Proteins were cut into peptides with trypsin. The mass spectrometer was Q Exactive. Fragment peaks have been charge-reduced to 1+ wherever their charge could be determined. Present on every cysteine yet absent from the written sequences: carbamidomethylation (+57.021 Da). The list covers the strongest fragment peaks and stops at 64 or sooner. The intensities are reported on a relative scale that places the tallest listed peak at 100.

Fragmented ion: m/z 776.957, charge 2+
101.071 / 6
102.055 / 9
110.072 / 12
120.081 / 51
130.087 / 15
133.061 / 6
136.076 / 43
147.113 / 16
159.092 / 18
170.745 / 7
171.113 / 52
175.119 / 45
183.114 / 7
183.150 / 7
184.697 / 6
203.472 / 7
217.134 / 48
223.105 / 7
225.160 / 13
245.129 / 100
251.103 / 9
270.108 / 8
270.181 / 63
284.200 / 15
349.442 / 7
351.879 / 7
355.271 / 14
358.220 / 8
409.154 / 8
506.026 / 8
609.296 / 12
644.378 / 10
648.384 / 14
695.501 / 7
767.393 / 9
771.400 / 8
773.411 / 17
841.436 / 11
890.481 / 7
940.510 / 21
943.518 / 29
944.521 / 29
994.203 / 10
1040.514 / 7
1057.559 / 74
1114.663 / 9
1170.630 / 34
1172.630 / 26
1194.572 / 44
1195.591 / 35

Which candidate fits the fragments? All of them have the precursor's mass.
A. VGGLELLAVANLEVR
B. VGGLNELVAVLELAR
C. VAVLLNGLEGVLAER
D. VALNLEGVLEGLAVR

C = VAVLLNGLEGVLAER. Totals of matched b and y ions: 1 for A, 1 for B, 8 for C and 4 for D.

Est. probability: 0.99
Peaks accounted for: {"102.055": "immonium E", "171.113": "b2", "175.119": "y1", "270.181": "b3", "644.378": "y6", "773.411": "y7", "943.518": "y9", "944.521": "y9 iso1", "1057.559": "y10", "1170.630": "y11"}